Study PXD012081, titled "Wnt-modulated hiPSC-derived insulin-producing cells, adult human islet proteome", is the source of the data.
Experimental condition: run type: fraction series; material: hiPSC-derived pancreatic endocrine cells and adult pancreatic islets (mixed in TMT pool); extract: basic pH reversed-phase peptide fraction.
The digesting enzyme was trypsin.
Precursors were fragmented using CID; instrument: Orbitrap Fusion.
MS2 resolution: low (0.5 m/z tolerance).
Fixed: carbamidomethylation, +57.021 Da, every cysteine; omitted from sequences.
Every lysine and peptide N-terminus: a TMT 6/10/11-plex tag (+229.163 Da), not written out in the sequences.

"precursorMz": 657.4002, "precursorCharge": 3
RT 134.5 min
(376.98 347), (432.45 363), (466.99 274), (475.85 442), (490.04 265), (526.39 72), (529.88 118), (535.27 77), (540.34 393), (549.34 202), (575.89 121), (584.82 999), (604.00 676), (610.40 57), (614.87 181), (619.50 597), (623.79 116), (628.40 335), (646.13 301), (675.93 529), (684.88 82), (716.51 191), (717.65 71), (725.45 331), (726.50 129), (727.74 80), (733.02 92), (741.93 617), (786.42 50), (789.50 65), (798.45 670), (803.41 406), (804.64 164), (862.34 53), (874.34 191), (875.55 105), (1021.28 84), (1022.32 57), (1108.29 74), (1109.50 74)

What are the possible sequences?
ISVPVHSFASLNIK
Estimated probability: 0.98

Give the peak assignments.
716.51 = y4; 803.41 = y5; 874.34 = y6; 623.79 = y9²⁺; 725.45 = b5; 862.34 = b6; 584.82 = b9²⁺; 684.88 = b11²⁺; 798.45 = b13²⁺; 786.42 = y5-NH3; 717.65 = y4 M+1; 726.50 = b5 M+1

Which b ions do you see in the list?
b5, b6, b9, b11 and b13.

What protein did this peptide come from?
Peripherin (PRPH, P41219), residues 407 to 420.

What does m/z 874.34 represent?
The peak at m/z 874.34 is assigned to y6, which represents the last 6 residues (ASLNIK), charge 1+.